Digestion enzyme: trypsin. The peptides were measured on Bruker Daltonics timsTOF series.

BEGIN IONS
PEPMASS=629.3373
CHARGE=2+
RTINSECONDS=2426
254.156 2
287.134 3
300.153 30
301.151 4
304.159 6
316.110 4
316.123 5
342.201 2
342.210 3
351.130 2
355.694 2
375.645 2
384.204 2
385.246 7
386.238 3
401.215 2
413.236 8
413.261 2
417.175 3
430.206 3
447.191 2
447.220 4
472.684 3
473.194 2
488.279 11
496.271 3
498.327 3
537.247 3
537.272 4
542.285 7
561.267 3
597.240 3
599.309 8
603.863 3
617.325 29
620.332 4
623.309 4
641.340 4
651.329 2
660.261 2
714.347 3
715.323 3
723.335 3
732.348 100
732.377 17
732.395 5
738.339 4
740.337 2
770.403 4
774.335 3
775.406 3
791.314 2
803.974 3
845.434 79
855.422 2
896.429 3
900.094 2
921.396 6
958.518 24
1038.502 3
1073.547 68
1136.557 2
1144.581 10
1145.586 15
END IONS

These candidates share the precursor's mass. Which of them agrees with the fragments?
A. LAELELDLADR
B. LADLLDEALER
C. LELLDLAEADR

The answer is B. The b and y ions that match come to 3 for A, 13 for B and 2 for C.

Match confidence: near certain, 99%
Peak assignments: y2-17 at 287.134 | b3 at 300.153 | y2 at 304.159 | internal-DEA at 316.110 | internal-DLL at 342.201 | b4 at 413.236 | y4 at 488.279 | y9(2+) at 537.272 | y5-18 at 599.309 | y5 at 617.325 | precursor-18(2+) at 620.332 | b6 at 641.340 | y6-18 at 714.347 | y6-17 at 715.323 | y6 at 732.348 | b7 at 770.403 | y7 at 845.434 | y8 at 958.518 | y9 at 1073.547 | y10 at 1144.581